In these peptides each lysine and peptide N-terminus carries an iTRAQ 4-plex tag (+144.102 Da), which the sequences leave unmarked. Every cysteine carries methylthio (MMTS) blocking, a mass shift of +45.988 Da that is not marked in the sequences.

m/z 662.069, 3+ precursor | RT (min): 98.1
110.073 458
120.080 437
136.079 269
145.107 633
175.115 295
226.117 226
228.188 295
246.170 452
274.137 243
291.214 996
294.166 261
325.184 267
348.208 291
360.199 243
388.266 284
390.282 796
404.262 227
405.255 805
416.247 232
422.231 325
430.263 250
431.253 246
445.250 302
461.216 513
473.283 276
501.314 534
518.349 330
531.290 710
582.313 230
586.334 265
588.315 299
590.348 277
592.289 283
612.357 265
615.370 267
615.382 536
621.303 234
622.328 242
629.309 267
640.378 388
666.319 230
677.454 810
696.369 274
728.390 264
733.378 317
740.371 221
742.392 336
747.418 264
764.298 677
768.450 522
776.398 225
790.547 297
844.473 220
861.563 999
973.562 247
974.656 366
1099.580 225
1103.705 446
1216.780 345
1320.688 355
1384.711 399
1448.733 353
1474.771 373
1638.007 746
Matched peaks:
291.214: y1
405.255: y3
677.454: y4
790.547: y5
861.563: y6
974.656: y7
1103.705: y8
1216.780: y9
1638.007: y13
640.378: b5
325.184: int. PVQ
Shortlist:
#1 TTPPVQLEIALKGGK (confidence 0.99)
Explained intensity: 27%; Cleavages seen: 10 of 14; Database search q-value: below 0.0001

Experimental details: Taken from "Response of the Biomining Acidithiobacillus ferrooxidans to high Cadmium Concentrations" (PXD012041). The biological source of the sample is Acidithiobacillus ferrooxidans ATCC 53993. Cells washed, sonicated; proteins precipitated, reduced (TCEP), alkylated (MMTS), trypsin-digested, iTRAQ 4-plex labelled (114 control, 115 adapted 100 mM CdSO4, 116 75 mM CdSO4 shock), pooled; nanoLC C18 250 min gradient, TripleTOF 5600 IDA. Recorded for this sample: strain: ATCC 53993; material: cells; itraq mix: control (114), adapted to 100 mM CdSO4 (115), 60 min shock in 75 mM CdSO4 (116). The peptides come from proteins digested with trypsin. Which instrument? TripleTOF 5600.